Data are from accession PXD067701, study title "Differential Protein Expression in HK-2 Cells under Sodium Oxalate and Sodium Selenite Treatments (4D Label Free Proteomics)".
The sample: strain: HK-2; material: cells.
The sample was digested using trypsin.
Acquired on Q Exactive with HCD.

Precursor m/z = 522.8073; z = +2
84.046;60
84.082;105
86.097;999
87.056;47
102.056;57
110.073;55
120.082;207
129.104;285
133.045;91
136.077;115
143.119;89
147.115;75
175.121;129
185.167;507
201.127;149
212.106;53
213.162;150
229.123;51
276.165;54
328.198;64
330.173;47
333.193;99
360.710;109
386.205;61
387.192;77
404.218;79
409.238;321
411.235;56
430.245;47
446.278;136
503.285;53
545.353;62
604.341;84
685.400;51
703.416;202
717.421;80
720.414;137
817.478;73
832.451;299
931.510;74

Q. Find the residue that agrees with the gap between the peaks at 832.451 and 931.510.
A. Difference 99.059, in line with valine (V) (residue mass 99.068).

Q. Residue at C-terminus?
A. Lysine [K].

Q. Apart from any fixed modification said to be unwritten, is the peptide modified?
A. The answer is no.

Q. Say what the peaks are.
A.
mz,ion
147.115,y1
404.218,y3
503.285,y4
604.341,y5
717.421,y6
832.451,y7
931.510,y8
213.162,b2
129.104,y1-H2O
386.205,y3-H2O
387.192,y3-NH3
185.167,a2
201.127,internal TV
229.123,internal DL
84.046,imm. E-H2O
84.082,imm. K-NH3
86.097,imm. L/I
102.056,imm. E

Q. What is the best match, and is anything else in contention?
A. IVDLTVQEK
Chance of being right: 99%

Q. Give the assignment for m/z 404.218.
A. That's y3 at m/z 404.218, in other words the last 3 residues (QEK), charge 1+.

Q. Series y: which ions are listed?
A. y1, y3, y4, y5, y6, y7 and y8.

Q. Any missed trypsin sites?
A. It has none.

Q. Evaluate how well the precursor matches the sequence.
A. With a calculated m/z of 522.8004, the error comes to +13.2 ppm.